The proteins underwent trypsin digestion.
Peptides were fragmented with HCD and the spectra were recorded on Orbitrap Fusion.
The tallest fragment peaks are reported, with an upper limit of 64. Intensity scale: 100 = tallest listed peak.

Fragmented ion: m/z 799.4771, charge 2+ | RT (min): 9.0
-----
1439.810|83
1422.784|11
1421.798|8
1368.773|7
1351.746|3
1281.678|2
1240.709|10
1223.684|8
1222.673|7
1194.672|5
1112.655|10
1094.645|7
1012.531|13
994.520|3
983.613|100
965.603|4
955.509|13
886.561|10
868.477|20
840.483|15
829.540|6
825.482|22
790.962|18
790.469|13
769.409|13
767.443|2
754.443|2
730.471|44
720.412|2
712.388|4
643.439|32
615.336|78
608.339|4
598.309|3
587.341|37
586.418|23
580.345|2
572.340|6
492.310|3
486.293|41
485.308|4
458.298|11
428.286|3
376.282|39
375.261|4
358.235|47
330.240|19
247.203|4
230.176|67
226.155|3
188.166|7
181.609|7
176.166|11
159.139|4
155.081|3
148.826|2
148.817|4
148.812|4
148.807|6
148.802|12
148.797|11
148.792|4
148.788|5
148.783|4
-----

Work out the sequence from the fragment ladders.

The neutral mass of the precursor (m/z 799.4771, 2+) is 1596.940 Da.

y series | from C-terminus | start H2O + H+ (19.018):
y1 376.282: +357.264 = K(+229.16)
y3 586.418: +210.136 = a gap that fits L/I + P (order open)
y4 643.439: +57.021 = G
y5 730.471: +87.032 = S
y6 829.540: +99.069 = V
y7 886.561: +57.021 = G
y8 983.613: +97.052 = P
y9 1112.655: +129.042 = E
y10 1240.709: +128.054 = Q
Interval from the last y ion to the full peptide (MH+): 357.24 = Q with the terminal +229.16

The b ladder begins at 1.007 (a proton) and is read from the N-terminus:
b1 358.235: +357.228 = Q with the terminal +229.16
b2 486.293: +128.058 = Q
b3 615.336: +129.043 = E
b4 712.388: +97.052 = P
b5 769.409: +57.021 = G
b6 868.477: +99.068 = V
b7 955.509: +87.032 = S
b8 1012.531: +57.022 = G
b10 1222.673: +210.142 = a gap that fits L/I + P (order open)
Step from the last b ion to MH+ less water: 357.26 = K(+229.16)

Reading, N- to C-terminus: (tmt)-QQEPGVSG[210.142 Da]K(tmt) (unresolved stretches are given as masses).

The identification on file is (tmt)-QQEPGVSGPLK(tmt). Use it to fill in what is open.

Gap 210.142 -> PL (210.137)
The whole peptide comes to 1596.924 Da, against 1596.940 measured.

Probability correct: 99%
Interpreted peaks: 376.282 y1 | 586.418 y3 | 643.439 y4 | 730.471 y5 | 829.540 y6 | 886.561 y7 | 983.613 y8 | 492.310 y8++ | 1112.655 y9 | 1240.709 y10 | 358.235 b1 | 486.293 b2 | 615.336 b3 | 712.388 b4 | 769.409 b5 | 868.477 b6 | 955.509 b7 | 1012.531 b8 | 1222.673 b10 | 965.603 y8-H2O | 1094.645 y9-H2O | 1223.684 y10-NH3 | 598.309 b3-NH3 | 994.520 b8-H2O | 330.240 a1 | 458.298 a2 | 587.341 a3 | 840.483 a6 | 1194.672 a10 | 790.469 parent-H2O++ | 790.962 parent-NH3++ | 155.081 PG internal